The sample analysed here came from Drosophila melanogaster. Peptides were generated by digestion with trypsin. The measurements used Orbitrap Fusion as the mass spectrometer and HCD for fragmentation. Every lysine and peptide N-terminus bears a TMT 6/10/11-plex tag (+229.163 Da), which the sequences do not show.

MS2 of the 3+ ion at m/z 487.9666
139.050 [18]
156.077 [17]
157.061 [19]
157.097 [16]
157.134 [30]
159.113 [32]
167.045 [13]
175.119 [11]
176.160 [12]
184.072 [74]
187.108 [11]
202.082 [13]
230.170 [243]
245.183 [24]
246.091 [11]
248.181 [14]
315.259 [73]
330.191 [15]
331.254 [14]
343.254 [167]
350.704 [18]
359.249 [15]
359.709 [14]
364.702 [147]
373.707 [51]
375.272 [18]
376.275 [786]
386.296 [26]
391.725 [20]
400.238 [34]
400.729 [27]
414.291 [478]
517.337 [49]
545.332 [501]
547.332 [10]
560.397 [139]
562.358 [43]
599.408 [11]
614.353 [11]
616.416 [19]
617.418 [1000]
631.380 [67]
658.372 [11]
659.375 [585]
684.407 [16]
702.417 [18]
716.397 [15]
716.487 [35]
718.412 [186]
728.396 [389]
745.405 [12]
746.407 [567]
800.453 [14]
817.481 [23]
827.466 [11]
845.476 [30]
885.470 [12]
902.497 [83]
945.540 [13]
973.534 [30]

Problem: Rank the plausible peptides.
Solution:
1) IAMNSVGAIK - secure, 99%

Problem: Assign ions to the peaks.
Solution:
m/z 376.275: y1
m/z 245.183: y2^2
m/z 560.397: y3
m/z 617.418: y4
m/z 716.487: y5
m/z 343.254: b1
m/z 414.291: b2
m/z 545.332: b3
m/z 659.375: b4
m/z 746.407: b5
m/z 845.476: b6
m/z 902.497: b7
m/z 973.534: b8
m/z 359.249: y1-NH3
m/z 599.408: y4-H2O
m/z 728.396: b5-H2O
m/z 827.466: b6-H2O
m/z 885.470: b7-NH3
m/z 315.259: a1
m/z 386.296: a2
m/z 517.337: a3
m/z 631.380: a4
m/z 718.412: a5
m/z 817.481: a6
m/z 945.540: a8
m/z 157.097: internal VG
m/z 159.113: internal SV-CO
m/z 184.072: internal NS-H2O
m/z 187.108: internal SV
m/z 202.082: internal NS
m/z 246.091: internal MN
m/z 230.170: tag ion

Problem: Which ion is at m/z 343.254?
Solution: The signal at m/z 343.254 corresponds to b1, namely the first residue (I), charge 1+.